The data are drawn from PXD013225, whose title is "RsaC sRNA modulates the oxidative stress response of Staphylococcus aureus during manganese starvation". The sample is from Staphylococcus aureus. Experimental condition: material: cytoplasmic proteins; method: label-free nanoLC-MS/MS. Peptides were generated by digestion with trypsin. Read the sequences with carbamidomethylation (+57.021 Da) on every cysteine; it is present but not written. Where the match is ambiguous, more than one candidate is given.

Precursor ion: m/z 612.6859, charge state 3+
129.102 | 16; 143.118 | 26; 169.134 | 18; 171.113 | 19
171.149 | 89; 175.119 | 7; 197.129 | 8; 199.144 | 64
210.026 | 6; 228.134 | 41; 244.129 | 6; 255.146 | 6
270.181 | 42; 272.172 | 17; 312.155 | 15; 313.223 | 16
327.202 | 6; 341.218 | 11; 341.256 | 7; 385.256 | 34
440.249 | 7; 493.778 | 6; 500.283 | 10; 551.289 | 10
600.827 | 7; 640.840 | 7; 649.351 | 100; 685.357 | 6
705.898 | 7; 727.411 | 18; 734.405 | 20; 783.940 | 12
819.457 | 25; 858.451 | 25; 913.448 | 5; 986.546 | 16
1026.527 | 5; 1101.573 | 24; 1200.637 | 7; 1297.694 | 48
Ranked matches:
1. VVAVGLPVDKMNLDIPR: 99%
Mods: none | Monoisotopic mass: 1835.0339 Da | Bond coverage: 14 of 16 | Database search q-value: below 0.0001 | Protein's organism: Staphylococcus aureus | Measured neutral mass: 1835.036 Da
Fragment annotation: int VA-CO at 143.118; int PV-CO at 169.134; int VA at 171.113; a2 at 171.149; y1 at 175.119; int PV at 197.129; b2 at 199.144; int NL at 228.134; int DK at 244.129; y2-NH3 at 255.146; b3 at 270.181; y2 at 272.172; int PVD at 312.155; int VAVG at 327.202; int AVGL at 341.218; y3 at 385.256; int PVDK at 440.249; y8++ at 493.778; y4 at 500.283; y9++ at 551.289; y10++ at 600.827; y11-NH3++ at 640.840; y11++ at 649.351; y12++ at 705.898; y6 at 727.411; y13++ at 734.405; y14++ at 783.940; y15++ at 819.457; y7 at 858.451; y8 at 986.546; y9 at 1101.573; y10 at 1200.637; y11 at 1297.694